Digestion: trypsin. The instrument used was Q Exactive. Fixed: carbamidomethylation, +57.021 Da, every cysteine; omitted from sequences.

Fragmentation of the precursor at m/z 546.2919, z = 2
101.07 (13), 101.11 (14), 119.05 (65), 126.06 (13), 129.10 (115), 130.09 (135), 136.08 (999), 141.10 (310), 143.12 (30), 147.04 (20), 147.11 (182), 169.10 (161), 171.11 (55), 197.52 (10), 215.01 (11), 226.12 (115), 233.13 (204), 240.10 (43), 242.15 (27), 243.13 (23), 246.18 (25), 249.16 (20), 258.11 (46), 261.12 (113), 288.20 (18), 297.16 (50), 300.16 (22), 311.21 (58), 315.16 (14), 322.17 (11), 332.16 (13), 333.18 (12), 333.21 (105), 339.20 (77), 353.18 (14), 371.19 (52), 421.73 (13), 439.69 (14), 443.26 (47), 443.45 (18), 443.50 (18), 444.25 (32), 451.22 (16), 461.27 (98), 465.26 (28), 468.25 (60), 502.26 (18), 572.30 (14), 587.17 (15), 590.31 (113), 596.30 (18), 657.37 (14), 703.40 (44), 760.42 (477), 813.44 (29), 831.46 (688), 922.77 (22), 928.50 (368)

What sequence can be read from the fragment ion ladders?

With m/z 546.2919 and charge 2+, the precursor has a neutral mass of 1090.569 Da.

Stepping through the y ions from the C-terminus, beginning from water plus a proton (19.018):
y1 147.11: +128.09 = K
y2 246.18: +99.07 = V
y3 333.21: +87.03 = S
y4 461.27: +128.06 = Q
y5 590.31: +129.04 = E
y6 703.40: +113.09 = L/I
y7 760.42: +57.02 = G
y8 831.46: +71.04 = A
y9 928.50: +97.04 = P
From: last y ion; to: whole peptide (MH+); difference: 163.08 = Y

b series, reading in from the N-terminus, initial value a proton (1.007):
b2 261.12: +260.11 = a gap that could be L/I + M(+15.99), or P + Y
b3 332.16: +71.04 = A
b5 502.26: +170.10 = a gap that could be A + V, or G + L/I

Match = YPAGLEQSVK, mass (calc.) = 1090.566 Da. These steps cannot tell L from I.

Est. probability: 0.99
Fragment ions: 101.07 Q immonium, 101.11 K immonium, 129.10 y1-H2O, 130.09 y1-NH3, 136.08 Y immonium, 141.10 int PA-CO, 143.12 int GL-CO, 147.11 y1, 169.10 int PA, 171.11 int GL, 226.12 int PAG, 233.13 a2, 240.10 int EQ-H2O, 242.15 int AGL, 243.13 int LE, 246.18 y2, 258.11 int EQ, 261.12 b2, 297.16 int QSV-H2O, 300.16 int GLE, 315.16 int QSV, 332.16 b3, 333.21 y3, 339.20 int PAGL, 353.18 int LEQ-H2O, 371.19 int LEQ, 443.26 y4-H2O, 444.25 y4-NH3, 461.27 y4, 468.25 int PAGLE, 502.26 b5, 572.30 y5-H2O, 590.31 y5, 596.30 int PAGLEQ, 703.40 y6, 760.42 y7, 813.44 y8-H2O, 831.46 y8, 928.50 y9